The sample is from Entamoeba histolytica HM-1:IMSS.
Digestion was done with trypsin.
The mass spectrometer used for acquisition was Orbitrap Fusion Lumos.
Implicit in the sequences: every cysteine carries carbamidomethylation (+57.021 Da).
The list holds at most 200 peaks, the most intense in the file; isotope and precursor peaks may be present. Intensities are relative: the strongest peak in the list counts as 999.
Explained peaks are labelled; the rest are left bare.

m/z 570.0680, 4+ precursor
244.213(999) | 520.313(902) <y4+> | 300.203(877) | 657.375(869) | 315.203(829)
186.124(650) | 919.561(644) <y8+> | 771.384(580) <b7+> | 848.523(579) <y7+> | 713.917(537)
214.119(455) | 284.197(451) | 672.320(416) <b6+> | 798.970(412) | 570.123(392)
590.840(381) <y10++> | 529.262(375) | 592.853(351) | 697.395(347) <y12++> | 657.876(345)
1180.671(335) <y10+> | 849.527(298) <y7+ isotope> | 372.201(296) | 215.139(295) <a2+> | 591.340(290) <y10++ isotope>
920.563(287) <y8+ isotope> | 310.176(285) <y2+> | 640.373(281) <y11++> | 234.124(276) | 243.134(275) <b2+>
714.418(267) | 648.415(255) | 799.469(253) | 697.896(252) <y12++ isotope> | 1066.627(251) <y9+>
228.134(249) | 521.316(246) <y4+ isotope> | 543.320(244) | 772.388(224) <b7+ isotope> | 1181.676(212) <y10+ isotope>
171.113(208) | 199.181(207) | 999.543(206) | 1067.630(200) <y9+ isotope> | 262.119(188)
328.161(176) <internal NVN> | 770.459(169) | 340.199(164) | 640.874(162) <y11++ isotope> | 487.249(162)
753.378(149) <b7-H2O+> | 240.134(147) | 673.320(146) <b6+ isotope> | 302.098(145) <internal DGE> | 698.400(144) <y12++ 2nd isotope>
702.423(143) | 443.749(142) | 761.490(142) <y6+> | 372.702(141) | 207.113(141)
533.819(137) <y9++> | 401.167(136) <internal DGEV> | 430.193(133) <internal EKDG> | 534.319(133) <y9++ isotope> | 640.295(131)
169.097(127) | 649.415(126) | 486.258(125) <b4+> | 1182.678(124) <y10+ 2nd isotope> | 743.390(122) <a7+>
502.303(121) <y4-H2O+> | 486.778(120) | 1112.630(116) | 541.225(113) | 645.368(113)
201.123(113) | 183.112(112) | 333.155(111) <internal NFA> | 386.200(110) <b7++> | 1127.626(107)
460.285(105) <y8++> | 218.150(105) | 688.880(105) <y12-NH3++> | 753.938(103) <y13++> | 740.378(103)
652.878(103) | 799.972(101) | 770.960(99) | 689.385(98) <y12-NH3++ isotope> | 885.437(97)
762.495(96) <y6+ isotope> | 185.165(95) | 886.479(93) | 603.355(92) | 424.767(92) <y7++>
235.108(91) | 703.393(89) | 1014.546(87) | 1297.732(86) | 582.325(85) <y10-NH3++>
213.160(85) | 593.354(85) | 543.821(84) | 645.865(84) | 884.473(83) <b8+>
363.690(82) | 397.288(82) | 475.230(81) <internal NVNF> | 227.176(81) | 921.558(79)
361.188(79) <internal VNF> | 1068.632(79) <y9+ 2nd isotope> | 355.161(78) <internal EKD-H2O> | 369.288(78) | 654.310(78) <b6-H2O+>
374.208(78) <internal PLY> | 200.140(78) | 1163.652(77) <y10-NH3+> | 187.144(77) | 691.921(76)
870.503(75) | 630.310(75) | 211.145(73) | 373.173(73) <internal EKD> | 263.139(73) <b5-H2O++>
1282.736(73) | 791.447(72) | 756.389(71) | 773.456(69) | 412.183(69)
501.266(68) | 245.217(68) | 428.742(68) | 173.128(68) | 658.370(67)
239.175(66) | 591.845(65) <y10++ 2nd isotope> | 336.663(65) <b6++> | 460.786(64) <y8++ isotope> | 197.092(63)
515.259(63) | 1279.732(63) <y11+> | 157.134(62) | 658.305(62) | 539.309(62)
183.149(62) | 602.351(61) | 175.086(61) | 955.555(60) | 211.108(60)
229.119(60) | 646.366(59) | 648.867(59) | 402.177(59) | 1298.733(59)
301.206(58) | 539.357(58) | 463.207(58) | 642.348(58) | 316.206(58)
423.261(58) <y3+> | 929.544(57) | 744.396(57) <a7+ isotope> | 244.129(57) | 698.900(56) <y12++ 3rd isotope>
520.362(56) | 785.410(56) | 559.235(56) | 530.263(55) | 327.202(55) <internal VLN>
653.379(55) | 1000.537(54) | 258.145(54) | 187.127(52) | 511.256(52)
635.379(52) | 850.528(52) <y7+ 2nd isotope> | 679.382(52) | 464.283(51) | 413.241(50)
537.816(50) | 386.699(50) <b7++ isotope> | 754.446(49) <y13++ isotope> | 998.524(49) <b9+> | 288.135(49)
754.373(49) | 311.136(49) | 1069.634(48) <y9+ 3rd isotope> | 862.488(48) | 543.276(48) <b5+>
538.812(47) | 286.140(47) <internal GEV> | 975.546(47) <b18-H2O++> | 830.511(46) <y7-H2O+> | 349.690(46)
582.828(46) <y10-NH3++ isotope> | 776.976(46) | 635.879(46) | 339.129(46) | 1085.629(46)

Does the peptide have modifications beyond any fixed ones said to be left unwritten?
No.

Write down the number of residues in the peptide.
20 residues in total.

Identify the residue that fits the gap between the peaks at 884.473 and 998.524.
For a gap of 114.051, the match is asparagine (N), with residue mass 114.043.

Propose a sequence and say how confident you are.
IEKDGEVLNVNFASIKPLYK, 0.99

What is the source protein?
Nuclease domain containing protein (EHI_101240, C4M8B5), residues 354 to 373.

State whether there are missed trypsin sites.
The missed-cleavage count is 1, with no cut after K3.

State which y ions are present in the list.
y2, y3, y4, y6, y7, y8, y9, y10, y11, y12 and y13.